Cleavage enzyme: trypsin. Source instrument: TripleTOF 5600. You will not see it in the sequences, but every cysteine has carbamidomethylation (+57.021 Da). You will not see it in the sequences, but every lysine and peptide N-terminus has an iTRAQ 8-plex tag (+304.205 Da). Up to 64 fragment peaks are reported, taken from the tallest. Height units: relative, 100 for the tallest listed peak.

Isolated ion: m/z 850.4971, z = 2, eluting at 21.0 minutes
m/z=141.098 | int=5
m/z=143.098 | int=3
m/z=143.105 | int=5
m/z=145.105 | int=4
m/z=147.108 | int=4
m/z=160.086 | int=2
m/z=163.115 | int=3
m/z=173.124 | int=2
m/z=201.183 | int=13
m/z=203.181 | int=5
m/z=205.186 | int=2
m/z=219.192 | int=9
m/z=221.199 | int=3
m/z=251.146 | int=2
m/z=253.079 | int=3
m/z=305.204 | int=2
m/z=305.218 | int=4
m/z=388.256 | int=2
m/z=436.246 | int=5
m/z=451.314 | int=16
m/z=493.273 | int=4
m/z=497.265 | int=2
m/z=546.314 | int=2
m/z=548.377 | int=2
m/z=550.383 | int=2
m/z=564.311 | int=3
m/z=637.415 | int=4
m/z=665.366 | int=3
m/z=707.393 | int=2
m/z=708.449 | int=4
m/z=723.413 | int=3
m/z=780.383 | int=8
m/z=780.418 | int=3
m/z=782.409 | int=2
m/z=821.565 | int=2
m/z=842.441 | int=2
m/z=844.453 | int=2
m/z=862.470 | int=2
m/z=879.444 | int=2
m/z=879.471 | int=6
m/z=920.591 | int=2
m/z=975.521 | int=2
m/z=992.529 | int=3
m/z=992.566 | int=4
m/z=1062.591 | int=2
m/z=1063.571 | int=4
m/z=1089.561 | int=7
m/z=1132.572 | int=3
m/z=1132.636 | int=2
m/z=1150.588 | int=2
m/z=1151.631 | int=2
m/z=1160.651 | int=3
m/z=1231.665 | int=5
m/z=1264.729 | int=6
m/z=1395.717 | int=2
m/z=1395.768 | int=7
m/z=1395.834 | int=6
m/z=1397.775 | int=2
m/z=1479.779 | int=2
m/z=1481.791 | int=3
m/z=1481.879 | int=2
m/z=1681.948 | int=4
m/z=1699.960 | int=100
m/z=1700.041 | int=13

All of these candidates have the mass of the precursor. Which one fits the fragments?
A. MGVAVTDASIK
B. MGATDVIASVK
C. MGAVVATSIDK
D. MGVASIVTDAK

Answer: B (MGATDVIASVK). The b and y ion matches total 4 for A, 15 for B, 5 for C and 4 for D.

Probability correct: 0.99
Matched peaks: y1 451.314; b5 780.383; y10 1264.729; b1 436.246; b10-H2O 1231.665; y4 708.449; b2 493.273; b8 1063.571; y3 637.415; b7 992.529; b9-H2O 1132.572; b3 564.311; b4 665.366; y6 920.591; b6 879.444; y2 550.383; b9 1150.588